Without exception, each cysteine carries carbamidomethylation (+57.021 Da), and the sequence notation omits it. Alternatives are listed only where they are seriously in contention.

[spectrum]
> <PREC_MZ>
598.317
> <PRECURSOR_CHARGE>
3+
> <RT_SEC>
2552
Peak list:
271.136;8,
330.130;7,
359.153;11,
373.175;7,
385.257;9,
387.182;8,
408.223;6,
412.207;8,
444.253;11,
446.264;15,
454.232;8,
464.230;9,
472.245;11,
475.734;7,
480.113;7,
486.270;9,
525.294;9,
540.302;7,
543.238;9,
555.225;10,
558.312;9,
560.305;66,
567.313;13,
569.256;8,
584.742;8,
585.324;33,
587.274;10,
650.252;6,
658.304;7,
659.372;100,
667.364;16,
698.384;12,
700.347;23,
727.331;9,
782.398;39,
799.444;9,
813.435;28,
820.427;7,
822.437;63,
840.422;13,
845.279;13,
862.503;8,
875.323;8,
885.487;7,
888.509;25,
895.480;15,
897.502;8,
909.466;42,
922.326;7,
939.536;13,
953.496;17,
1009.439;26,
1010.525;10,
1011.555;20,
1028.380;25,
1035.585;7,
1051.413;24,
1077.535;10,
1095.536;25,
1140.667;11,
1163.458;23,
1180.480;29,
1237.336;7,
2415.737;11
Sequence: LLSDGVIDASYVNGLEK
Reliability: secure, 99%
Lower-ranked matches: none
Chemical formula: C79H129N19O28; Theoretical neutral mass: 1791.9254 Da; Intensity explained: 42%; Bond coverage: 9 of 16; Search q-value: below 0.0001; Source protein: oxoglutarate dehydrogenase (succinyl-transferring) (SAMN05444388_101694, A0A1M6QCM0); Location: 480-496; Taxon: Flavobacterium johnsoniae
Matched peaks: 446.26 y_4, 560.31 y_5, 659.37 y_6, 822.44 y_7, 909.47 y_8, 1095.54 y_10, 840.42 y_16++, 585.32 b_6, 813.44 b_8, 1077.54 y_10-H2O, 567.31 b_6-H2O, 953.50 b_10-H2O, 359.15 int(SDGV)

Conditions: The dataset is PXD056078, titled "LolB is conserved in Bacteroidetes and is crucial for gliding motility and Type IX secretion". organism=Flavobacterium johnsoniae. Digestion: trypsin. Spectra from timsTOF Pro.